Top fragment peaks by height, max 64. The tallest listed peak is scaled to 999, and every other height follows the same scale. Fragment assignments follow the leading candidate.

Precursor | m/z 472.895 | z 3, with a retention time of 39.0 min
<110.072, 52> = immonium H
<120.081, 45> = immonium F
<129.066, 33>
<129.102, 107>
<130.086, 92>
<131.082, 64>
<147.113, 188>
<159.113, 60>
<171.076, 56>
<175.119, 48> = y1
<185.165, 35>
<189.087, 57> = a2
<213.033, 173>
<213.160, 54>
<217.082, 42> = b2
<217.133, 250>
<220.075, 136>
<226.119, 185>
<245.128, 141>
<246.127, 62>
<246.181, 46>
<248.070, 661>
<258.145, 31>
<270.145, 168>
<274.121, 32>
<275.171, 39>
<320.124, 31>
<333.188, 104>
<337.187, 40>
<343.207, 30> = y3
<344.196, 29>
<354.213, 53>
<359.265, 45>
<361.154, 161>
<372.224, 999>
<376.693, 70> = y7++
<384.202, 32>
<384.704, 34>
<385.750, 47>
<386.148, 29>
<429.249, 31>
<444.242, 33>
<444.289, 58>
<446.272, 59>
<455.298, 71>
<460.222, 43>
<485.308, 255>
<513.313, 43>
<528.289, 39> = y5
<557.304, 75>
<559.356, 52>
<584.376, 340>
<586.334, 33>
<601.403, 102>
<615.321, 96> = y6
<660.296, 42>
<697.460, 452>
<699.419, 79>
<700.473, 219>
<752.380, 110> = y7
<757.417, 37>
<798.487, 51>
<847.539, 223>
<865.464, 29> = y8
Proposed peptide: TDGFMIHSGQPAR
Confidence: fairly high
Other candidates: -
Mods: none
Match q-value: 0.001
From protein: 40S ribosomal protein S3 (A0A0F7SFI7)
Location: 157-169
Taxon: Phaffia rhodozyma
Neutral mass: 1415.663 Da

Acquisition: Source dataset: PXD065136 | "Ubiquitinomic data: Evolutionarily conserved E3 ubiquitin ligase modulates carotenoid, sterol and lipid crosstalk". Sample source (organism): Phaffia rhodozyma. Experimental condition: strain: CBS 6938; genotype: wild type; material: cells; time: 12 h culture; extract: K-ε-GG ubiquitin remnant peptide enrichment. The protein sample was treated with trypsin for digestion. Instrument: Q Exactive HF-X, HCD.